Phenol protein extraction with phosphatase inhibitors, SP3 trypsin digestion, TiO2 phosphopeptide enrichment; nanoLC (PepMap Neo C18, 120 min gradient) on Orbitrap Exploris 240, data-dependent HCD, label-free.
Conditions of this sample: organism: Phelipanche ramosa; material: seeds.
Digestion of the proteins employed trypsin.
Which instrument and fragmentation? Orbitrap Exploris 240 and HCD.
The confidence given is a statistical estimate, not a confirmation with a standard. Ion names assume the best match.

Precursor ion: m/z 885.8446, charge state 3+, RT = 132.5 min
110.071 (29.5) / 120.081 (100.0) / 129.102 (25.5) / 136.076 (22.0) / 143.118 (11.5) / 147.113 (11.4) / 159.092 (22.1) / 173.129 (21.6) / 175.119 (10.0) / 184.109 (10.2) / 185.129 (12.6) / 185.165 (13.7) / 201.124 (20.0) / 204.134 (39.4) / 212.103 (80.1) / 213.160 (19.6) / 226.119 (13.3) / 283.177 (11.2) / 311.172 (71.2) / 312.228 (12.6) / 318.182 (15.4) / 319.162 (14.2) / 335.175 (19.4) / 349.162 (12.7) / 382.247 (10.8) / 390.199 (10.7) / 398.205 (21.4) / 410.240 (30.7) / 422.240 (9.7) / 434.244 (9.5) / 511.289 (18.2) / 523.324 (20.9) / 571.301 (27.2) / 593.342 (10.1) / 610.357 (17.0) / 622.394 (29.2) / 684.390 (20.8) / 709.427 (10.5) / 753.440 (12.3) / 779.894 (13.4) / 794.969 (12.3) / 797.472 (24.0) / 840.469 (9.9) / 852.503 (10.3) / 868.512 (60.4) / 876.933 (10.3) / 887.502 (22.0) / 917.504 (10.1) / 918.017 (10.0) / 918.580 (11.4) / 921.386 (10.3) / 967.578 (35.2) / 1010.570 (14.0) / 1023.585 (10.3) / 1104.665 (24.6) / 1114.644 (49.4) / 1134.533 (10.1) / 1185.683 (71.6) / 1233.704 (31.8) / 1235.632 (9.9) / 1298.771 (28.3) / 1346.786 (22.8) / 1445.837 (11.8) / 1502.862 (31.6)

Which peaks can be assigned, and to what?
y1 = 147.11, y2 = 204.13, y3 = 335.18, y4 = 434.24, y5 = 571.30, y6 = 684.39, y7 = 797.47, y8 = 868.51, y9 = 967.58, y10 = 1114.64, y11 = 1185.68, y11++ = 593.34, y12 = 1298.77, y13 = 1445.84, y14 = 1502.86, y17++ = 917.50, y19++ = 1023.59, b2 = 201.12, b5 = 511.29, b6 = 610.36, y1-H2O = 129.10, a2 = 173.13, PN-CO internal = 184.11, IA internal = 185.13, VL-CO internal = 185.17, PN internal = 212.10, VL internal = 213.16, PNV internal = 311.17, VVL internal = 312.23, IGF internal = 318.18, SPNV internal = 398.21, PNVV internal = 410.24, PNVVL internal = 523.32, PNVVLV internal = 622.39, Imm-H = 110.07, Imm-F = 120.08

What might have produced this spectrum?
ISPNVVLVMSIGFIAFVAILHVMGK
How sure: very high

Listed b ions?
b2, b5 and b6.

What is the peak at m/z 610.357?
You are looking at b6 at m/z 610.357, which corresponds to the first 6 residues (ISPNVV), charge 1+.